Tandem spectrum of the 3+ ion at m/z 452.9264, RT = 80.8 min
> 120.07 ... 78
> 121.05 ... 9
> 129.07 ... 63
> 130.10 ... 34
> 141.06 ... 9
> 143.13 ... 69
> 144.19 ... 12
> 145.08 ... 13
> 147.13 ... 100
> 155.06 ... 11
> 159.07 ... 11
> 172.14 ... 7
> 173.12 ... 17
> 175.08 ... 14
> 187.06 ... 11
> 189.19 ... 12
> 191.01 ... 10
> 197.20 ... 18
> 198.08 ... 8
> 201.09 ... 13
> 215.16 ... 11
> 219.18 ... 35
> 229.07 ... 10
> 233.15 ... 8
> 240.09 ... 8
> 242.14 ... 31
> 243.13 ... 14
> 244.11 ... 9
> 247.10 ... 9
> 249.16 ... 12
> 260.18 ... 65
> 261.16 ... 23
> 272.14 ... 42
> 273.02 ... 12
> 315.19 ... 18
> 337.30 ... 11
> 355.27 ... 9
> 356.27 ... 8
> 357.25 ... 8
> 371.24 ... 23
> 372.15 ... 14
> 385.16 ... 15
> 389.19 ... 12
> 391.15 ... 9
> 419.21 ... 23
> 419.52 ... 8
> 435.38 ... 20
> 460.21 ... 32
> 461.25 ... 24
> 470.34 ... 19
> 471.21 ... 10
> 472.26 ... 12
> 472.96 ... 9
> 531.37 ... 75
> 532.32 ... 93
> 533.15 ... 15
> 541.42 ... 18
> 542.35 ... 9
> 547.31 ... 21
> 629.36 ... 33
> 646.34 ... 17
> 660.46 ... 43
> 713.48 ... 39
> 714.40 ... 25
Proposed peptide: KLLDADGIAAELK [0.99]
Precursor mass error: -6.4 ppm
Protein match: peptidylprolyl isomerase (AB1Y20_022100, A0AB34JHT7)
Protein's organism: Prymnesium parvum
Order not shown by the fragments: K1-L2, D6-G7
Ions assigned:
> 120.07 ... 78 ?
> 121.05 ... 9 ?
> 129.07 ... 63 y1-H2O
> 130.10 ... 34 ?
> 141.06 ... 9 ?
> 143.13 ... 69 ?
> 144.19 ... 12 ?
> 145.08 ... 13 ?
> 147.13 ... 100 y1
> 155.06 ... 11 ?
> 159.07 ... 11 ?
> 172.14 ... 7 ?
> 173.12 ... 17 ?
> 175.08 ... 14 ?
> 187.06 ... 11 ?
> 189.19 ... 12 ?
> 191.01 ... 10 ?
> 197.20 ... 18 ?
> 198.08 ... 8 ?
> 201.09 ... 13 ?
> 215.16 ... 11 ?
> 219.18 ... 35 ?
> 229.07 ... 10 ?
> 233.15 ... 8 ?
> 240.09 ... 8 ?
> 242.14 ... 31 b2
> 243.13 ... 14 ?
> 244.11 ... 9 ?
> 247.10 ... 9 ?
> 249.16 ... 12 ?
> 260.18 ... 65 y2
> 261.16 ... 23 ?
> 272.14 ... 42 ?
> 273.02 ... 12 ?
> 315.19 ... 18 ?
> 337.30 ... 11 b3-H2O
> 355.27 ... 9 b3
> 356.27 ... 8 ?
> 357.25 ... 8 ?
> 371.24 ... 23 y3-H2O
> 372.15 ... 14 ?
> 385.16 ... 15 ?
> 389.19 ... 12 y3
> 391.15 ... 9 ?
> 419.21 ... 23 ?
> 419.52 ... 8 ?
> 435.38 ... 20 ?
> 460.21 ... 32 y4
> 461.25 ... 24 ?
> 470.34 ... 19 b4
> 471.21 ... 10 ?
> 472.26 ... 12 ?
> 472.96 ... 9 ?
> 531.37 ... 75 y5
> 532.32 ... 93 ?
> 533.15 ... 15 ?
> 541.42 ... 18 b5
> 542.35 ... 9 ?
> 547.31 ... 21 ?
> 629.36 ... 33 ?
> 646.34 ... 17 ?
> 660.46 ... 43 ?
> 713.48 ... 39 b7
> 714.40 ... 25 ?

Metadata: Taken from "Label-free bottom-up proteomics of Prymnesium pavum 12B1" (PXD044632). Sample organism: Prymnesium parvum. Recorded for this sample: strain: 12B1; material: lyophilized cell pellet; extract: tryptic peptides (urea/SDS lysate). Cleaved with trypsin. Instrument = Orbitrap Fusion; fragmentation = HCD. Fragment masses are of low resolution, good to about 0.5 m/z.